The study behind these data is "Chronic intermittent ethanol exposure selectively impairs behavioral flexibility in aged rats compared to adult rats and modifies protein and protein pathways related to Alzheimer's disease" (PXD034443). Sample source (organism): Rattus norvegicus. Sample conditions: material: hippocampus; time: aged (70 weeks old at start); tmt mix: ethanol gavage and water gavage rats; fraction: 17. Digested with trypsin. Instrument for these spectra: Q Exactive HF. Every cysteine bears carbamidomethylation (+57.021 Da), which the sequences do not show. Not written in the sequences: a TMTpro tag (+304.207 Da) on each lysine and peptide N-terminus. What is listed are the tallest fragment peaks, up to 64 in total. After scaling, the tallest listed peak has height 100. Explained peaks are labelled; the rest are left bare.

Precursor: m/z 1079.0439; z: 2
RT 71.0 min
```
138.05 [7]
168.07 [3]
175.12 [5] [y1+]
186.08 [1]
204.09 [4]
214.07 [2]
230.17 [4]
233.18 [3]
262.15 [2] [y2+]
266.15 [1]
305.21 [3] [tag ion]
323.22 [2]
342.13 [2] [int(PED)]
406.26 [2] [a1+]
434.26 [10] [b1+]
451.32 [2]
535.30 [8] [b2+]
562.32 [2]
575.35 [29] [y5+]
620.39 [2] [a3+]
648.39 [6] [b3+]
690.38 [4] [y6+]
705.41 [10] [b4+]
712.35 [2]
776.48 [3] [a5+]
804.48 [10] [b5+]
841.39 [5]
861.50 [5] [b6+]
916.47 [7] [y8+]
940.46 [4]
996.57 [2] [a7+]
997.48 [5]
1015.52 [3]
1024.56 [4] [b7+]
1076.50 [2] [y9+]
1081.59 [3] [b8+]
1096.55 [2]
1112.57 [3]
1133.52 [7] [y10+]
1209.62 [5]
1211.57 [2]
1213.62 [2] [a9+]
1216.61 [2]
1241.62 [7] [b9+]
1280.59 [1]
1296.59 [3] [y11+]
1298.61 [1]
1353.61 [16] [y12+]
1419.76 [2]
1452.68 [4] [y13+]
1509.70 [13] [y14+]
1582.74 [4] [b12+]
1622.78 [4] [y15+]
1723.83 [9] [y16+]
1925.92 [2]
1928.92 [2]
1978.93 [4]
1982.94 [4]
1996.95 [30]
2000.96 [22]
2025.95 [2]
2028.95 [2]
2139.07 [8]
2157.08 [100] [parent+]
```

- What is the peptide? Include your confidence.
  ETLGVGYGCPEDSLISR
Probability correct: 0.99

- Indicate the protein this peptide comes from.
  Laminin subunit alpha-4 (Lama4, F1LTF8), residues 1214 to 1230.

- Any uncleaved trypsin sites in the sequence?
  Zero.

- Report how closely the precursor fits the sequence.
  Calculated m/z: 1079.0445; error: -0.5 ppm.

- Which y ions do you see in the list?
  y1, y2, y5, y6, y8, y9, y10, y11, y12, y13, y14, y15 and y16.